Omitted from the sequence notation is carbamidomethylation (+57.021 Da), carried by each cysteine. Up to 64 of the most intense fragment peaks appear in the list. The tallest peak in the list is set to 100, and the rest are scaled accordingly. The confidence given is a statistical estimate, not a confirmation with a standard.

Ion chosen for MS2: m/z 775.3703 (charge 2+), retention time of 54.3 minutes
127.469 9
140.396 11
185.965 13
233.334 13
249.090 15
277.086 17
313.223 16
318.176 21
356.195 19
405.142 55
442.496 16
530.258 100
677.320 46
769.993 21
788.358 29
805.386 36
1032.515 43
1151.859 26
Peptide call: M(ox)EQINIQFPDGNK
Certainty: confident, 99%
Elemental formula: C66H104N18O23S | Backbone bonds with an ion: 7 of 12 | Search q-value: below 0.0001 | Protein: Threonine--tRNA ligase (thrS, P67584) | Residues: 1-13
What each peak is:
127.469 9 none
140.396 11 none
185.965 13 none
233.334 13 none
249.090 15 a(2)
277.086 17 b(2)
313.223 16 none
318.176 21 y(3)
356.195 19 internal-QIN
405.142 55 b(3)
442.496 16 none
530.258 100 y(5)
677.320 46 y(6)
769.993 21 none
788.358 29 y(7)-NH3
805.386 36 y(7)
1032.515 43 y(9)
1151.859 26 none

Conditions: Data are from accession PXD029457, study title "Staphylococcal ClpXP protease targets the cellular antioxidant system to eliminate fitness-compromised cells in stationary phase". Organism: Staphylococcus aureus. The study asks how Staphylococcus aureus maintains population fitness in stationary phase after growth with excess glucose, proposing that acetate-induced protein damage triggers ClpXP-dependent cell death by degrading antioxidant capacity. Proteomes of a clpP mutant and wild type were compared in stationary phase, with three biological replicates per group. Proteolysis: trypsin. The data come from Orbitrap Fusion Lumos.